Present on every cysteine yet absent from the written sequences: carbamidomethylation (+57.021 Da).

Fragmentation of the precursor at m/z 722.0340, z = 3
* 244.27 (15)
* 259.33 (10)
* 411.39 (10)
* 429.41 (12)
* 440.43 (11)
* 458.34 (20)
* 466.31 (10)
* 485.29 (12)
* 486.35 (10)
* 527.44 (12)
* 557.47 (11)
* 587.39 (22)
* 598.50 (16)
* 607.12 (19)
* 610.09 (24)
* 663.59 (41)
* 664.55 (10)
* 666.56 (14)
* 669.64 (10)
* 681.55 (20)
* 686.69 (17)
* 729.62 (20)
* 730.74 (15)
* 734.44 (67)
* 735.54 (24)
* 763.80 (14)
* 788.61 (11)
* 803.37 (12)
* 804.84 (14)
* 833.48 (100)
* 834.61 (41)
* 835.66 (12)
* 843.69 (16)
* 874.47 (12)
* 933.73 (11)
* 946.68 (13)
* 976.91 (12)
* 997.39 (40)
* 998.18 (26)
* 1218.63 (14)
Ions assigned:
| m/z | ion |
|---|---|
| 458.34 | y4 |
| 587.39 | y5 |
| 734.44 | y6 |
| 833.48 | y7 |
| 946.68 | y8 |
| 681.55 | y12²⁺ |
| 804.84 | y14²⁺ |
| 997.39 | y17²⁺ |
| 803.37 | b7 |
| 874.47 | b8 |
| 1218.63 | b11 |
| 610.09 | b11²⁺ |
| 666.56 | b12²⁺ |
| 440.43 | y4-H2O |
| 735.54 | y6 isotope |
| 834.61 | y7 isotope |
Match: AVEEQM[+15.9949]VATKDIVM[+15.9949]EPTIK
ID confidence: 0.99
Chemical formula: C92H158N22O33S2 | Share of listed intensity explained: 56% | Bonds covered: 9 of 18 | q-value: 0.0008

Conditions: Biological source: Gallus gallus. The protein sample was treated with trypsin for digestion. Acquisition was done on LTQ Orbitrap Velos. Fragment masses are of low resolution, good to about 0.5 m/z.